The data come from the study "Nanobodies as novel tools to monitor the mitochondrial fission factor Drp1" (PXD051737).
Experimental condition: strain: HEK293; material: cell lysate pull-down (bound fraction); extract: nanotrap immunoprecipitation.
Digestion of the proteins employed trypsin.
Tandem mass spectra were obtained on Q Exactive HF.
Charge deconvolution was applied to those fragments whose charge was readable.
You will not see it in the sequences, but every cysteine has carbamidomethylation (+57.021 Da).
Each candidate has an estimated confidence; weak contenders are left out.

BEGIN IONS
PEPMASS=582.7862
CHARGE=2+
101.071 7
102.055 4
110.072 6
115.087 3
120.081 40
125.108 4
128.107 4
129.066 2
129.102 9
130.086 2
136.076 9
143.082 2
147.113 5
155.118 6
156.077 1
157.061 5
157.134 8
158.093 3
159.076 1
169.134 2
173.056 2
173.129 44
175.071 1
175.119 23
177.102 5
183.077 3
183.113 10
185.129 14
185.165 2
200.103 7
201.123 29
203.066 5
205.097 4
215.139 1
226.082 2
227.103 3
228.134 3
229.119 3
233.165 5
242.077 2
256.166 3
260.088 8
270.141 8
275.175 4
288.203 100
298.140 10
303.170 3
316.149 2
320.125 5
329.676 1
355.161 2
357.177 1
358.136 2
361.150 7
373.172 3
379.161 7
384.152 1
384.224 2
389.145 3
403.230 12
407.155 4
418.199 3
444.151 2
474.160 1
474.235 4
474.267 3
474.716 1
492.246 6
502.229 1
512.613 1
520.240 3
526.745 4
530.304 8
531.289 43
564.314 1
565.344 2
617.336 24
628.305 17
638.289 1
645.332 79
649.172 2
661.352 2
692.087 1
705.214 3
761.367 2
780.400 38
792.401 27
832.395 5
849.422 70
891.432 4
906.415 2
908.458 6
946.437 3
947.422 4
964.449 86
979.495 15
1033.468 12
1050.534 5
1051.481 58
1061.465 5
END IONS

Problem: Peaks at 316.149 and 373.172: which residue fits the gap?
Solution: The separation is 57.023, consistent with glycine (G) at residue mass 57.021.

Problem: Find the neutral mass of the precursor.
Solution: Computed: 1163.558 Da. Method: (m/z − 1.00728) × 2.

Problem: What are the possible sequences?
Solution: LSDGFNGADLR
Chance of being right: 0.99

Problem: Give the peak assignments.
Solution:
- 175.119: y1
- 288.203: y2
- 403.230: y3
- 474.267: y4
- 531.289: y5
- 645.332: y6
- 792.401: y7
- 849.422: y8
- 964.449: y9
- 1051.481: y10
- 201.123: b2
- 316.149: b3
- 373.172: b4
- 520.240: b5
- 158.093: y1-NH3
- 628.305: y6-NH3
- 832.395: y8-NH3
- 946.437: y9-H2O
- 947.422: y9-NH3
- 1033.468: y10-H2O
- 183.113: b2-H2O
- 298.140: b3-H2O
- 355.161: b4-H2O
- 502.229: b5-H2O
- 173.129: a2
- 492.246: a5
- 101.071: internal-GA-CO
- 129.066: internal-GA
- 173.056: internal-DG
- 175.071: internal-SD-CO
- 177.102: internal-GF-CO
- 203.066: internal-SD
- 205.097: internal-GF
- 229.119: internal-DL
- 242.077: internal-SDG-H2O
- 260.088: internal-SDG
- 320.125: internal-DGF
- 357.177: internal-GADL
- 358.136: internal-NGAD
- 407.155: internal-SDGF
- 120.081: immonium F

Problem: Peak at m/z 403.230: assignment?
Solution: mz=403.230; ion=y3; description=the last 3 residues (DLR), charge 1+

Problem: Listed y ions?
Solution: y1, y2, y3, y4, y5, y6, y7, y8, y9 and y10.

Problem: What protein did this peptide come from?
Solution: 26S proteasome regulatory subunit 10B (PSMC6, P62333), residues 334 to 344.